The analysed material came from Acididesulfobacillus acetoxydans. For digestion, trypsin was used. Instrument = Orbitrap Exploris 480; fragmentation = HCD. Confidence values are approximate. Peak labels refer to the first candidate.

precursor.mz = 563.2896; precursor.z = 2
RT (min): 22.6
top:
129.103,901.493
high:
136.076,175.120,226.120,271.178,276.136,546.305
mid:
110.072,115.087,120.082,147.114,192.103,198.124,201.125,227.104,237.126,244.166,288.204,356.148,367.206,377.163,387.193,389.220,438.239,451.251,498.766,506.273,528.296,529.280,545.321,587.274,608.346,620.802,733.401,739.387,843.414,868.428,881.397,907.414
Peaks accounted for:
y1 +K	147.11
y4 +FGS	438.24
y6 +GI	608.35
y7 +M	739.39
y8 +E	868.43
y9(2+) +K	498.77
b3 +(ac)-SKE	387.19
y1-H2O	129.10
imm. F	120.08
Best match: (ac)-SKEMGIFGSK (confidence 70%); alternatively SK(ac)EMGIFGSK (confidence 20%)
Positional isomers that this scan does not fully resolve.
Protein: Macro domain protein (DEACI_0411, A0A8S0Y1V8) | Species: Acididesulfobacillus acetoxydans | Measured neutral mass: 1124.565 Da